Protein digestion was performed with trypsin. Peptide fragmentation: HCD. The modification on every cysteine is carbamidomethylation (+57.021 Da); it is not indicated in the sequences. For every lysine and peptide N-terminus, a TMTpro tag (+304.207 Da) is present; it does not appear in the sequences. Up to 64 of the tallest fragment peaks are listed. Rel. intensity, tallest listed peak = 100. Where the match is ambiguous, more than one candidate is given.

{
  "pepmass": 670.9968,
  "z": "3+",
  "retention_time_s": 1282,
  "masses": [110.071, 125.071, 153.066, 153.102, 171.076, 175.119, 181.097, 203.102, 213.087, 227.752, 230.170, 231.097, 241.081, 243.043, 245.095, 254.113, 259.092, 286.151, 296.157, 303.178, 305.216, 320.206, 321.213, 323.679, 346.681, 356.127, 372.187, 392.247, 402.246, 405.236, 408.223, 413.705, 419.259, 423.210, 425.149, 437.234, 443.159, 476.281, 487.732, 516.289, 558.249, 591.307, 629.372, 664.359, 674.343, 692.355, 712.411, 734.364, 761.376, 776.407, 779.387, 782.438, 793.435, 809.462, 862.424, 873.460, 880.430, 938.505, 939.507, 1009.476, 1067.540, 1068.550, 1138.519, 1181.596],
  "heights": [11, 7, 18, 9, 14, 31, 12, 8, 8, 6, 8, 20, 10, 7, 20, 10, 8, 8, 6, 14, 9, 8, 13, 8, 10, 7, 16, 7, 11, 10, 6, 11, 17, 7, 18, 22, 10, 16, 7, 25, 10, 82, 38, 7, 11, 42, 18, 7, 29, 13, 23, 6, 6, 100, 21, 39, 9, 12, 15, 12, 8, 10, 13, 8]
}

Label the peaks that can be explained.
175.119 (y1), 203.102 (internal TE-CO), 213.087 (internal TE-H2O), 231.097 (internal TE), 241.081 (internal EE-H2O), 245.095 (internal PM(ox)), 259.092 (internal EE), 286.151 (y2-NH3), 303.178 (y2), 305.216 (intact tag), 402.246 (y3), 405.236 (y7-CH4SO 2+), 419.259 (b1), 437.234 (y7 2+), 476.281 (b2), 516.289 (y4), 591.307 (b3), 629.372 (y5), 664.359 (a4), 674.343 (b4-H2O), 692.355 (b4), 712.411 (y6-CH4SO), 761.376 (b5-H2O), 776.407 (y6), 779.387 (b5), 809.462 (y7-CH4SO), 862.424 (b6-H2O), 873.460 (y7), 880.430 (b6), 938.505 (y8-CH4SO), 1009.476 (b7), 1138.519 (b8)

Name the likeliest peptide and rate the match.
NGDTSTEEPM(ox)LNVQR
Assignment confidence: 0.99
Runners-up: none

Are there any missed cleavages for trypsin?
There are none.